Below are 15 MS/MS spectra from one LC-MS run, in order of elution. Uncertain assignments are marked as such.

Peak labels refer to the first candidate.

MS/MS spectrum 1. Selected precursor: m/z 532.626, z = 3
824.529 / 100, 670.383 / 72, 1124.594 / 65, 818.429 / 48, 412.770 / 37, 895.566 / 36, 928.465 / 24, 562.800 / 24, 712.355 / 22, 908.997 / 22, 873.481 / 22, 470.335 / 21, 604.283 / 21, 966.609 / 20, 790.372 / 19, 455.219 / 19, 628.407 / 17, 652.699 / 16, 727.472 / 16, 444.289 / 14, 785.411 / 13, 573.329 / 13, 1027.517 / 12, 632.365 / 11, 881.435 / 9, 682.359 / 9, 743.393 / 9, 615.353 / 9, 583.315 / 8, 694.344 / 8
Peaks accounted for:
573.329 → y5
670.383 → y6 +P
785.411 → y7 +D
928.465 → y8 +E(me)
1124.594 → y10 +PV
562.800 → y10^2+
682.359 → y12-H2O^2+
455.219 → internal-PVE(me)D
Candidates, best first:
- TIEKPVE(me)DPSELPK: toss-up

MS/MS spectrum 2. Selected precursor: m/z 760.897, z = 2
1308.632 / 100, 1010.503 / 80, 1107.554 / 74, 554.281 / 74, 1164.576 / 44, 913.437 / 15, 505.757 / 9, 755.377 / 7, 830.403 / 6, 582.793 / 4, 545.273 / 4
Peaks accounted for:
755.377 → y6
1010.503 → y9 +PGT
505.757 → y9^2+
1107.554 → y10 +P
554.281 → y10^2+
1164.576 → y11 +G
582.793 → y11^2+
1308.632 → y13 +GS
545.273 → y10-H2O^2+
Candidates, best first:
- VIGSGPPGTNYTVMK: very likely
Monoisotopic mass: 1519.7705 Da; Share of listed intensity explained: 95%; Bonds covered: 5 of 14; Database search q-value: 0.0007; Cleavage: one end was not made by the enzyme; Order taken from the database: V1-I2, G3-S4, P7-T9, N10-K15

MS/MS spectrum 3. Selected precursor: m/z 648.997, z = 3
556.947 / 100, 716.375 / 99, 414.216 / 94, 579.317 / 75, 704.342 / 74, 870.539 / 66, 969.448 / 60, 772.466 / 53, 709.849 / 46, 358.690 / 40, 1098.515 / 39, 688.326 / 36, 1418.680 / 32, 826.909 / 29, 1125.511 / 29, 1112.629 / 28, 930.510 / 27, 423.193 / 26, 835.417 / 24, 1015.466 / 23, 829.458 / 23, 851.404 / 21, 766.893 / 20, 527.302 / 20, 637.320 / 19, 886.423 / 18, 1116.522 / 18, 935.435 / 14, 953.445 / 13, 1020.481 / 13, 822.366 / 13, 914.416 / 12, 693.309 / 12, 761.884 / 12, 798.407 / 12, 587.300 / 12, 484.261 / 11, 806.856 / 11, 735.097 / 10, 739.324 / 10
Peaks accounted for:
579.317 → y5
716.375 → y6 +H
358.690 → y6^2+
829.458 → y7 +I
930.510 → y8 +T
587.300 → y10^2+ +NE
1418.680 → y12 +C(pam)A
709.849 → y12^2+
556.947 → y14^3+ +HI
414.216 → b3 +YLH
527.302 → b4 +I
886.423 → b7 +C(pam)AN
1015.466 → b8 +E
1116.522 → b9 +T
761.884 → b13^2+
1098.515 → b9-H2O
Candidates, best first:
- YLHIC(pam)ANETIHGVEFK: likely

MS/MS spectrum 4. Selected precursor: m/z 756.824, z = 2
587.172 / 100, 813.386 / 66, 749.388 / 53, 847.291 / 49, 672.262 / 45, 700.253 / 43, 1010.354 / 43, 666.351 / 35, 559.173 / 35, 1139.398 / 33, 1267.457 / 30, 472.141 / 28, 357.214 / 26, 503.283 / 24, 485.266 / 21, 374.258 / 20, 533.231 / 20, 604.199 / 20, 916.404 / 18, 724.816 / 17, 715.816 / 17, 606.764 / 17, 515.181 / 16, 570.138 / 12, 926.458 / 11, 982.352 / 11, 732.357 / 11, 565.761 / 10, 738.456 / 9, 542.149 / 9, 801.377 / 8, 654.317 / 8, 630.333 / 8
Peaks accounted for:
503.283 → y4
666.351 → y5 +Y
813.386 → y6 +M(ox)
926.458 → y7 +L
472.141 → b4
587.172 → b5 +D
700.253 → b6 +L
847.291 → b7 +M(ox)
1010.354 → b8 +Y
1139.398 → b9 +E
1267.457 → b10 +Q
357.214 → y3-NH3
749.388 → y6-CH4SO
570.138 → b5-NH3
559.173 → a5
672.262 → a6
724.816 → precursor-CH4SO^2+
Candidates, best first:
- ANDFDLM(ox)YEQVK, carrying an aluminium ion in place of three protons (+23.958 Da) at an undetermined site: very likely

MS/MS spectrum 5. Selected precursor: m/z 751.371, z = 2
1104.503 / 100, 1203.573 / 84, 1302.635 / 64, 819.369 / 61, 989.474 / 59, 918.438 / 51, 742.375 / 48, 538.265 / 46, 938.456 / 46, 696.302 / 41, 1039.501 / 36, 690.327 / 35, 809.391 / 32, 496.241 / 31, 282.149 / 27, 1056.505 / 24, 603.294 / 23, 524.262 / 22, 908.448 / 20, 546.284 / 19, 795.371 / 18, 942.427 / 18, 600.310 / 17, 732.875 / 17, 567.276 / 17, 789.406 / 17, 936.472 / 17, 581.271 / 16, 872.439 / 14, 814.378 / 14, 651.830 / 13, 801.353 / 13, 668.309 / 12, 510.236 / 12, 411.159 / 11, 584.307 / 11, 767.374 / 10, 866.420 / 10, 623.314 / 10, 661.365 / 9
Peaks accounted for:
603.294 → y6
690.327 → y7 +S
819.369 → y8 +E
918.438 → y9 +V
989.474 → y10 +A
1104.503 → y11 +D
1203.573 → y12 +V
1302.635 → y13 +V
651.830 → y13^2+
584.307 → b6
801.353 → y8-H2O
282.149 → b3-NH3
496.241 → b5-NH3
567.276 → b6-NH3
938.456 → b10-H2O
538.265 → b11-H2O^2+
623.314 → b13-H2O^2+
Candidates, best first:
- QAVVDAVESGHIGGY: near certain
Monoisotopic mass: 1500.7209 Da; Share of listed intensity explained: 60%; Bonds covered: 8 of 14; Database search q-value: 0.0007; Cleavage: one end was not made by the enzyme; Order taken from the database: Q1-A2, G10-Y15

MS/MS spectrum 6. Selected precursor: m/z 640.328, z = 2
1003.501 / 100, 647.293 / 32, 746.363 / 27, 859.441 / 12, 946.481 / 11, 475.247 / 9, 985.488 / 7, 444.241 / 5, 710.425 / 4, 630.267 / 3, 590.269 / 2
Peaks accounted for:
475.247 → y3 +FH(ox)R
590.269 → y4 +D
647.293 → y5 +G
746.363 → y6 +V
859.441 → y7 +L
946.481 → y8 +S
1003.501 → y9 +G
630.267 → y5-NH3
985.488 → y9-H2O
Candidates, best first:
- YIGSLVGDFH(ox)R: likely

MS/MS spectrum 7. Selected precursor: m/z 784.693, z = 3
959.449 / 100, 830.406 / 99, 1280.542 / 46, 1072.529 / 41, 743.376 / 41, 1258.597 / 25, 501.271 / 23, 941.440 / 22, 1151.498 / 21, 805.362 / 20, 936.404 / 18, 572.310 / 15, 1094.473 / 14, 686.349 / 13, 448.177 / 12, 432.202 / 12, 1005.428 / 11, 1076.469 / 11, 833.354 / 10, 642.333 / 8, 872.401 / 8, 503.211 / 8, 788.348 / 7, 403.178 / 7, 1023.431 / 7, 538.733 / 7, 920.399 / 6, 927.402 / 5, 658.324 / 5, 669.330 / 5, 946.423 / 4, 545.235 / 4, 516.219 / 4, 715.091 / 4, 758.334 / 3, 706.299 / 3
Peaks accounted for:
501.271 → y5
572.310 → y6 +A
686.349 → y7 +N
743.376 → y8 +G
830.406 → y9 +S
959.449 → y10 +E
1072.529 → y11 +L
1258.597 → y13 +GE
545.235 → b5
658.324 → b6 +I
805.362 → b7 +M(ox)
936.404 → b8 +M
1023.431 → b9 +S
1094.473 → b10 +A
1151.498 → b11 +G
1280.542 → b12 +E
669.330 → y7-NH3
941.440 → y10-H2O
788.348 → b7-NH3
872.401 → b8-CH4SO
1005.428 → b9-H2O
1076.469 → b10-H2O
Candidates, best first:
- M(diox)GINPIM(ox)MSAGELESGNAGEPAK: likely

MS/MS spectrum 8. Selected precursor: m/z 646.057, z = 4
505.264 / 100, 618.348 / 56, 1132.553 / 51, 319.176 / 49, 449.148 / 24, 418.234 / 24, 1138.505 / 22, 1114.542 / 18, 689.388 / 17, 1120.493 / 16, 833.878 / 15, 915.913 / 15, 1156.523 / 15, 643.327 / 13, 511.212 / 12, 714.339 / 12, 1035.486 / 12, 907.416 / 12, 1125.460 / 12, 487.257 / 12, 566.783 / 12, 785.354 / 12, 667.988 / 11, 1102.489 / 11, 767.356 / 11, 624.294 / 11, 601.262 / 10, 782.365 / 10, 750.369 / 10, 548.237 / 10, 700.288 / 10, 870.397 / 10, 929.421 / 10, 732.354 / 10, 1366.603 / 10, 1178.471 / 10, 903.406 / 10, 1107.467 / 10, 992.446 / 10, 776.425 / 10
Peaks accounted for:
418.234 → y4
505.264 → y5 +S
618.348 → y6 +L
689.388 → y7 +A
776.425 → y8 +S
1035.486 → y11 +SGD
1132.553 → y12 +P
566.783 → y12^2+
667.988 → y20^3+
750.369 → b7
1107.467 → b10 +FD(al)A
903.406 → b17^2+
487.257 → y5-H2O
1114.542 → y12-H2O
833.878 → y17-H2O^2+
907.416 → y18-H2O^2+
732.354 → b7-H2O
Candidates, best first:
- YDSTLGIFDADVKPSGDSALSVDGK, carrying an aluminium ion in place of three protons (+23.958 Da) at an undetermined site: toss-up

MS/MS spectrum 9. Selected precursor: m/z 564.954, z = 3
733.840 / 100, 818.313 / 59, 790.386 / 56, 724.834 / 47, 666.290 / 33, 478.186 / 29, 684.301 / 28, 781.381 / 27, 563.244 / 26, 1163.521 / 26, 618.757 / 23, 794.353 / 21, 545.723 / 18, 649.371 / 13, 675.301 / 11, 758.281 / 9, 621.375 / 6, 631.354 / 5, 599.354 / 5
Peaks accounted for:
818.313 → y6
478.186 → y7^2+ +H
563.244 → y9^2+ +GL
684.301 → y11^2+ +IE
733.840 → y12^2+ +V
790.386 → y13^2+ +L
618.757 → y10-H2O^2+
675.301 → y11-H2O^2+
724.834 → y12-H2O^2+
781.381 → y13-H2O^2+
Candidates, best first:
- ILVIEGLHPMFDER, carrying an aluminium ion in place of three protons (+23.958 Da) at an undetermined site: toss-up

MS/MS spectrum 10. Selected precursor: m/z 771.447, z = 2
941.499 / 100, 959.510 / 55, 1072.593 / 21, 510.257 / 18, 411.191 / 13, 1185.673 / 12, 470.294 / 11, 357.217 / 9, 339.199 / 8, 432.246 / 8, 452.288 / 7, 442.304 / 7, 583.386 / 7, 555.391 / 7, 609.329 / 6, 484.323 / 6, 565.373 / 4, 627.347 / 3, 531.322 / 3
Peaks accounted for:
432.246 → y4
531.322 → y5 +V
959.510 → y9
1072.593 → y10 +L
1185.673 → y11 +L
357.217 → b4
470.294 → b5 +L
583.386 → b6 +L
941.499 → y9-H2O
339.199 → b4-H2O
452.288 → b5-H2O
565.373 → b6-H2O
442.304 → a5
555.391 → a6
Candidates, best first:
- GVSLLLP(ox)TDVVVADK: long shot

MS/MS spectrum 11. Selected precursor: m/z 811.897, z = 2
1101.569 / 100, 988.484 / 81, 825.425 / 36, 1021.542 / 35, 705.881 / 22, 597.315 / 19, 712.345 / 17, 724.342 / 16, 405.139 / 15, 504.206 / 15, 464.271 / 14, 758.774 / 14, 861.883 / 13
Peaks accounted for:
597.315 → y4
712.345 → y5 +D
825.425 → y6 +L
988.484 → y7 +Y
1101.569 → y8 +L
405.139 → b4-H2O
504.206 → b5-H2O
Candidates, best first:
- GYSDVLYLDC(pam)IYK: toss-up

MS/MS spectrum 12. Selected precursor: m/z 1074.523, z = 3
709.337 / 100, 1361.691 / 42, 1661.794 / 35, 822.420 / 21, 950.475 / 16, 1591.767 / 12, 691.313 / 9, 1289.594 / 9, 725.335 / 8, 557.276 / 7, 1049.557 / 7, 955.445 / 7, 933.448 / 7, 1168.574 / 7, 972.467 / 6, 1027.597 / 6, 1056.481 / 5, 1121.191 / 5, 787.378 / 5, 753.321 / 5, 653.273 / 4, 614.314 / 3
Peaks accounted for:
709.337 → y6
822.420 → y7 +L
950.475 → y8 +Q
1049.557 → y9 +V
1361.691 → y12 +PTN
1661.794 → y15 +ADN
557.276 → b5
787.378 → b7 +MV
972.467 → b9 +NA
933.448 → y8-NH3
955.445 → b9-NH3
1056.481 → b10-NH3
1168.574 → b11-H2O
Candidates, best first:
- TVNNQMVNATLM(ox)NIADNPTNVQLPGMYNK: very likely
Monoisotopic mass: 3220.5315 Da; Share of listed intensity explained: 81%; Bonds covered: 9 of 28; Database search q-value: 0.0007; Cleavage: one end was not made by the enzyme; Order taken from the database: T1-Q5, M6-V7, N8-A9, T10-I14, A15-N17, P18-N20, P24-K29

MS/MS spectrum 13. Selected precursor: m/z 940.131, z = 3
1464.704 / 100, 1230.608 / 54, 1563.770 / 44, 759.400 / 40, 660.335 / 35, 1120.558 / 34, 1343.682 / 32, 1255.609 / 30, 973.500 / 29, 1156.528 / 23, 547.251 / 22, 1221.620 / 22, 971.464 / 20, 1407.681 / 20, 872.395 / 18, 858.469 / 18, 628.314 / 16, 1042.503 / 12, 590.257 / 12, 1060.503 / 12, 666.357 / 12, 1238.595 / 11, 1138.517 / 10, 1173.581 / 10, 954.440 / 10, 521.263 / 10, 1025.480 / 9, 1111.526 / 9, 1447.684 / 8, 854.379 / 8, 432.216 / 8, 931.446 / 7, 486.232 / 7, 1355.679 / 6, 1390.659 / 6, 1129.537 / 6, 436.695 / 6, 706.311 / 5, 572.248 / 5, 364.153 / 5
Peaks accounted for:
432.216 → y4
547.251 → y5 +D
660.335 → y6 +L
759.400 → y7 +V
858.469 → y8 +V
973.500 → y9 +D
1120.558 → y10 +F
1221.620 → y11 +T
1407.681 → y13 +GE
1464.704 → y14 +G
1563.770 → y15 +V
590.257 → b5
872.395 → b8 +PAN
971.464 → b9 +V
1042.503 → b10 +A
1156.528 → b11 +N
1255.609 → b12 +V
1390.659 → y13-NH3
1447.684 → y14-NH3
572.248 → b5-H2O
854.379 → b8-H2O
954.440 → b9-NH3
1025.480 → b10-NH3
1138.517 → b11-H2O
1238.595 → b12-NH3
364.153 → internal-TFD
Candidates, best first:
- TVW(diox)GNPANVANVVGGETFDVVLDNNGK: very likely
Monoisotopic mass: 2817.3570 Da; Share of listed intensity explained: 75%; Bonds covered: 16 of 26; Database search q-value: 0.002; Order taken from the database: T1-N5, P6-N8, G15-E16, N24-K27

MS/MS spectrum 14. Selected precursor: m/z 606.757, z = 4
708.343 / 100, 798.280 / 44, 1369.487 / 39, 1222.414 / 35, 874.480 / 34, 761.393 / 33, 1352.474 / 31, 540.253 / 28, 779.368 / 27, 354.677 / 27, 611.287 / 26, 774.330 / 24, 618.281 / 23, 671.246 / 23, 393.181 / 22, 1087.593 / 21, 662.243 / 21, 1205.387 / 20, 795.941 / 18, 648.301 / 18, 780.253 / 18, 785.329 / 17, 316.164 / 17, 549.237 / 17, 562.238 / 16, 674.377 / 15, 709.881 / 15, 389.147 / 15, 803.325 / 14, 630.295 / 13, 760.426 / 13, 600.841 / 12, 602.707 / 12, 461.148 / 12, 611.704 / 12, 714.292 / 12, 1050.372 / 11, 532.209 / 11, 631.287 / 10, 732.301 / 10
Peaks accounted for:
393.181 → y3 +MDK
540.253 → y4 +F
611.287 → y5 +A
708.343 → y6 +P
354.677 → y6^2+
779.368 → y7 +A
1050.372 → b8
1222.414 → b10 +DG
1369.487 → b11 +F
389.147 → b3-NH3
1205.387 → b10-NH3
1352.474 → b11-NH3
562.238 → internal-PAFMD
Candidates, best first:
- QYNLDNMM(ox)DGFYIAPAFMDK, carrying an aluminium ion in place of three protons (+23.958 Da) at an undetermined site: long shot
- QYNLDNM(ox)MDGFYIAPAFMDK with an aluminium ion in place of three protons (+23.958 Da); the site is not settled: long shot

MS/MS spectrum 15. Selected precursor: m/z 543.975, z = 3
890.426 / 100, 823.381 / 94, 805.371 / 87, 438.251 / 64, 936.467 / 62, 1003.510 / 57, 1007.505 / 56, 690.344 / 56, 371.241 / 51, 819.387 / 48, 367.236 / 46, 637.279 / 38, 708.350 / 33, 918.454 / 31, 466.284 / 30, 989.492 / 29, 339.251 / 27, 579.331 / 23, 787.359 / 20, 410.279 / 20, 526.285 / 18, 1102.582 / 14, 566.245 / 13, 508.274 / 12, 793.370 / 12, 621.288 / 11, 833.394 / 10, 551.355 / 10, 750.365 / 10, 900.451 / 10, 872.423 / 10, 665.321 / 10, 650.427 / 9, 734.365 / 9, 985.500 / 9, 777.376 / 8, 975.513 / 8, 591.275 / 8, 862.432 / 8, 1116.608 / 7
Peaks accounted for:
367.236 → b4
650.427 → b7 +VIA
1102.582 → b11
Candidates, best first:
- VLPGVIALDEAIPVTV, carrying an aluminium ion in place of three protons (+23.958 Da) at an undetermined site: long shot

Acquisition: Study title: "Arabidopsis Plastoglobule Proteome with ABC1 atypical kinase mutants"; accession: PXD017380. Species sampled: Arabidopsis thaliana. The sample: strain: Col-0; time: 2.5 weeks growth; medium: soil, 16 hour photoperiod. The peptides come from proteins digested with trypsin. The instrument in this experiment was Q Exactive.